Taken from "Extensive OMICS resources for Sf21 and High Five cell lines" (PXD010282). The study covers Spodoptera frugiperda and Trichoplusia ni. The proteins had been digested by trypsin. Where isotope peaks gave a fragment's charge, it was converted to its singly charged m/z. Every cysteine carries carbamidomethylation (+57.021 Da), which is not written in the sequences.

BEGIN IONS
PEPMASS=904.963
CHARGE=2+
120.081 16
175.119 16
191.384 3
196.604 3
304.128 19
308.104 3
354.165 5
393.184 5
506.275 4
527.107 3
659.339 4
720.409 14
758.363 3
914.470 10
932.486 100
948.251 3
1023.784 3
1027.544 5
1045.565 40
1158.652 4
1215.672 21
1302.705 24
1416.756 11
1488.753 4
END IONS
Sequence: SSFANSGLLPDTILW(+31.99)R
Confidence: 90%
Mods: dioxidation on W15
Formula: C81H125N21O26
Matched intensity: 89%
Cleavages seen: 10 of 15
Protein: Asparagine synthetase [glutamine-hydrolyzing] (LOC113495260, A0A7E5VN03)
Position in protein: 448-463
Species: Trichoplusia ni
Stretches of unproven order: S1-A4, P10-D11, T12-I13
Fragment ions: y(1) 175.119 | y(3) 506.275 | y(5) 720.409 | y(7) 932.486 | y(8) 1045.565 | y(9) 1158.652 | y(10) 1215.672 | y(11) 1302.705 | b(4) 393.184 | b(14) 1416.756 | y(7)-H2O 914.470 | y(8)-H2O 1027.544 | b(3)-H2O 304.128 | imm(F) 120.081